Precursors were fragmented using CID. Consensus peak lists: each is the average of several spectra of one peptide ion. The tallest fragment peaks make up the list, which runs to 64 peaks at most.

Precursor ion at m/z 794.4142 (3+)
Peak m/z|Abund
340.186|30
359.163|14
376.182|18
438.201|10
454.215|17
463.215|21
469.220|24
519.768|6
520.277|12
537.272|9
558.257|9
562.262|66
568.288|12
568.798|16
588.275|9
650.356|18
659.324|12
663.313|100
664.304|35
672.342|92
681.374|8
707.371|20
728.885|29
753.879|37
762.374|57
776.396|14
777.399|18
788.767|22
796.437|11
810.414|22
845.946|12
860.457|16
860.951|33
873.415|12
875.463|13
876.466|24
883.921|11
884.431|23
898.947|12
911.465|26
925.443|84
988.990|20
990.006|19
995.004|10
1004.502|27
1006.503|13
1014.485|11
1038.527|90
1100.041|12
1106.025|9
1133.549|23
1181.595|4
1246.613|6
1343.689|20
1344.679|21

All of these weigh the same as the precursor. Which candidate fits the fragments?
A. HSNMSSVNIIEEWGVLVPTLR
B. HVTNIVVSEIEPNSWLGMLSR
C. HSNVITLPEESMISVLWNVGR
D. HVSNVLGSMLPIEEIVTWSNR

D.

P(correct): 99%
Peak labels:
663.313 y5
672.342 y11^2
1038.527 b10
925.443 b9
562.262 y4
762.374 y6
753.879 b14^2
340.186 internal-PIE
728.885 y12^2
1004.502 y8
469.220 internal-PIEE
1133.549 y9
810.414 b15^2
463.215 b9^2
1344.679 y11 isotope
1343.689 y11
707.371 b7
650.356 b6
376.182 y3
454.215 b9-H2O^2
568.798 b11^2 isotope
359.163 y3-NH3
776.396 b8-H2O
875.463 y7
568.288 b11^2
438.201 b4
995.004 b18-NH3^2
558.257 y9-H2O^2
537.272 b5
681.374 internal-PIEEIV
519.768 b10^2
1246.613 y10